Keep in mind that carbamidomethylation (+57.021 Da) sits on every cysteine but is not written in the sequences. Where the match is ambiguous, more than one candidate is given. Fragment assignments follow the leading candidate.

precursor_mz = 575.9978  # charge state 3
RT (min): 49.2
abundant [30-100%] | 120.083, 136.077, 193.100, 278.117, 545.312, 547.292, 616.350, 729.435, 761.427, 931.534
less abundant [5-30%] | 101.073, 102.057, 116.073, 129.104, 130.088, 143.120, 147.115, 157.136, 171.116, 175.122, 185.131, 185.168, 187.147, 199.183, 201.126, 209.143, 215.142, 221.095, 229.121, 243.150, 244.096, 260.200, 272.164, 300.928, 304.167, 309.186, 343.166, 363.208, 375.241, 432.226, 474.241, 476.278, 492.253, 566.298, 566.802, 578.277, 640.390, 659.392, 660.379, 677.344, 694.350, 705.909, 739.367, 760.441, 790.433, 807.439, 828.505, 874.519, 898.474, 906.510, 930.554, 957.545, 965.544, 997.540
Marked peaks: y5 616.350, y6 729.435, y4 545.312, y1 175.122, b8 898.474, y3 432.226, Imm-E 102.057, b9 997.540, b6 640.390, internal NVE 343.166, y7 828.505, y8 957.545, Imm-Q 101.073, y2 304.167
Proposed sequence: ANKLNVEEVIALQER (confident, 99%)
Formula: C74H128N22O25 | Calculated monoisotopic mass: 1724.9421 Da | Precursor error: +17.1 ppm | Intensity explained: 25% | Cleavages seen: 9 of 14 | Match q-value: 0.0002 | Residues whose order the peaks leave open: A1-V6

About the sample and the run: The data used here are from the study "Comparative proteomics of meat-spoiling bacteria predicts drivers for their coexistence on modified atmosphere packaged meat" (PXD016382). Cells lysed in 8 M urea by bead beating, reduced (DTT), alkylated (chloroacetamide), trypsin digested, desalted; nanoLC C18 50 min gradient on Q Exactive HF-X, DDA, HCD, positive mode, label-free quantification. The sample: material: bacterial cells; medium: meat simulation medium; time: exponential growth phase. Protease for the digest: trypsin. MS2 spectra: HCD, acquired on Q Exactive HF-X.